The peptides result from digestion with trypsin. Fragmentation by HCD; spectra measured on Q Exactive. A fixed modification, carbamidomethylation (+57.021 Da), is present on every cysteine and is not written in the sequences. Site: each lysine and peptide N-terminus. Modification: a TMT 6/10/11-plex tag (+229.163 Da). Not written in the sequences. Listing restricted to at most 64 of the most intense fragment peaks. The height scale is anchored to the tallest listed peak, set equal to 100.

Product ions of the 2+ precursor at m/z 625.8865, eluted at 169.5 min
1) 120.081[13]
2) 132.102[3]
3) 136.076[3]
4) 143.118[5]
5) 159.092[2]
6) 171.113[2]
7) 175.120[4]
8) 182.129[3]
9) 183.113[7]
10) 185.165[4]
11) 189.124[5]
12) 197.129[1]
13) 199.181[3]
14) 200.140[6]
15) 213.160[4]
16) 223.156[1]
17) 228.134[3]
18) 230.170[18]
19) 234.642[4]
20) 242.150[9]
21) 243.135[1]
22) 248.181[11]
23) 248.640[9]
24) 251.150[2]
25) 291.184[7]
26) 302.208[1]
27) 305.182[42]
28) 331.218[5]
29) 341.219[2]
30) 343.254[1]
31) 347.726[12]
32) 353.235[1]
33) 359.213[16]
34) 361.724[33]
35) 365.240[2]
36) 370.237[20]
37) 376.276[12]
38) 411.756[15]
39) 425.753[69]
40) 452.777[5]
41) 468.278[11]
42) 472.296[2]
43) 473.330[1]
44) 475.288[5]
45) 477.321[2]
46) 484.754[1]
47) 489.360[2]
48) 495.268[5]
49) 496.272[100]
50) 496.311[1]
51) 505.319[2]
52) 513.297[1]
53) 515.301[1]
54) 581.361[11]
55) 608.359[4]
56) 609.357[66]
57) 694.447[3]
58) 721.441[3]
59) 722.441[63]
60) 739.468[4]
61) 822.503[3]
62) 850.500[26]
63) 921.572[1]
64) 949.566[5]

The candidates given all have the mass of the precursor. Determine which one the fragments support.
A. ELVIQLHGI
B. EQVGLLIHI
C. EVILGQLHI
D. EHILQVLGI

Choice D (EHILQVLGI). How many b and y ions does each candidate match? 4 for A, 2 for B, 2 for C and 12 for D.

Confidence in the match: firm, 99%
Assigned peaks: y1 at 132.102; y2-H2O at 171.113; int(VL-CO) at 185.165; y2 at 189.124; int(QV-CO) at 200.140; int(VL) at 213.160; int(HI-CO) at 223.156; int(QV) at 228.134; whole tag at 230.170; int(LQ) at 242.150; int(HI) at 251.150; y3 at 302.208; a1 at 331.218; int(LQV) at 341.219; b1 at 359.213; b4^2 at 361.724; b5^2 at 425.753; a2 at 468.278; b6^2 at 475.288; b2 at 496.272; a3 at 581.361; b3 at 609.357; a4 at 694.447; b4 at 722.441; a5 at 822.503; b5 at 850.500; a6 at 921.572; b6 at 949.566